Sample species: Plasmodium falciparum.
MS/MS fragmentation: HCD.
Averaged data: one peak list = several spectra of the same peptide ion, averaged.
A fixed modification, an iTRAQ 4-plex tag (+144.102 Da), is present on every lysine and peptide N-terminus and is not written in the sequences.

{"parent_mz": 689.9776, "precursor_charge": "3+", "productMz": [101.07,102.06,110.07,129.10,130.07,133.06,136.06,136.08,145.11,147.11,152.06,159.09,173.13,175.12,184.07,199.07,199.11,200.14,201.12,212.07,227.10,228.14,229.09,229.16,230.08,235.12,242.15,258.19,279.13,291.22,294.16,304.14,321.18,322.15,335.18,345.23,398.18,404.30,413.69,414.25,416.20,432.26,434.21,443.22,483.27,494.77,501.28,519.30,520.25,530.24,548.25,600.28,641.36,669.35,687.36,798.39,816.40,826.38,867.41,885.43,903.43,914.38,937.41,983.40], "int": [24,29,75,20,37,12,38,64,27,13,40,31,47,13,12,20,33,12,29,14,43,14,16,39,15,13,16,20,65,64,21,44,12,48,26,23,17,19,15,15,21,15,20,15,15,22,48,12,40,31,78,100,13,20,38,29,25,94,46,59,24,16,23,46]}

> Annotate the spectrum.
279.13 is y2 +PY, 416.20 is y3 +H, 600.28 is y5 +PS, 826.38 is y7 +PE, 413.69 is y7(2+), 258.19 is b1 +L, 345.23 is b2 +S, 432.26 is b3 +S, 914.38 is b6 +S[Phospho]WE, 398.18 is y3-H2O, 937.41 is y8-NH3, 414.25 is b3-H2O, 501.28 is b4-H3PO4, 687.36 is b5-H3PO4, 816.40 is b6-H3PO4, 903.43 is b7-H3PO4, 983.40 is b7-H2O, 304.14 is int(PSH-H2O), 322.15 is int(PSH), 548.25 is int(PEPSH), 101.07 is Imm-Q, 102.06 is Imm-E, 110.07 is Imm-H, 136.08 is Imm-Y, 159.09 is Imm-W, 145.11 is cleaved tag

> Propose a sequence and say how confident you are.
LSSS[Phospho]WESLQPEPSHPY - 0.90 / LSS[Phospho]SWESLQPEPSHPY - 0.10
Same sequence; the site is what is uncertain.

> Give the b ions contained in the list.
b1, b2, b3 and b6.

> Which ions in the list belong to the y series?
y2, y3, y5 and y7.